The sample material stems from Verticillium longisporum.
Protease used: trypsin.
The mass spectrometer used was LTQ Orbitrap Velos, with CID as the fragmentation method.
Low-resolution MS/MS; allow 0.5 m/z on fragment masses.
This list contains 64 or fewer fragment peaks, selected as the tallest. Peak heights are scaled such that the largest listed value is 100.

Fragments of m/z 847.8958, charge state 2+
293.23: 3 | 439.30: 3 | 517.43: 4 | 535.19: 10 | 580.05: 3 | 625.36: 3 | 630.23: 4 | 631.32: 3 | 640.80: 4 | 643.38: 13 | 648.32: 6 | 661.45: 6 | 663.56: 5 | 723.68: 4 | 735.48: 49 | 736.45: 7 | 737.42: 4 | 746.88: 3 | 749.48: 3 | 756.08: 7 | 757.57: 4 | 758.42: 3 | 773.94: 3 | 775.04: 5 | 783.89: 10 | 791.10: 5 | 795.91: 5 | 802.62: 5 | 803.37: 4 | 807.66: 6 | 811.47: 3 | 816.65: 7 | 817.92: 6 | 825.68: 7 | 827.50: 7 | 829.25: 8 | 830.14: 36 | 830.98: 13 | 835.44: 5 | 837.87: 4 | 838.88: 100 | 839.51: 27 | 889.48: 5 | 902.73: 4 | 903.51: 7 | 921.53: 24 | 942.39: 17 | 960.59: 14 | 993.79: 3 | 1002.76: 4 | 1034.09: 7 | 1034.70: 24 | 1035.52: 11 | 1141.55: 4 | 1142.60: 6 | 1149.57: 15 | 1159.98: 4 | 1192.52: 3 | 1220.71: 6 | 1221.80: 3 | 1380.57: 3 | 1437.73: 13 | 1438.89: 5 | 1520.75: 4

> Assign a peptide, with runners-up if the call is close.
EKGC[Carbamidomethyl]ADLADSLSC[Carbamidomethyl]LR
ID confidence: 99%

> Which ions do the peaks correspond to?
y4 at 535.19; y5 at 648.32; y6 at 735.48; y8 at 921.53; y9 at 1034.70; y10 at 1149.57; y11 at 1220.71; y12 at 1380.57; y13 at 1437.73; b6 at 661.45; b9 at 960.59; b14 at 1520.75; y4-H2O at 517.43; y8-H2O at 903.51; b6-H2O at 643.38; b8-H2O at 827.50; b9-H2O at 942.39; b11-H2O at 1142.60; p-H2O^2+ at 838.88; y6 M+1 at 736.45; y9 M+1 at 1035.52; y11 M+1 at 1221.80; y13 M+1 at 1438.89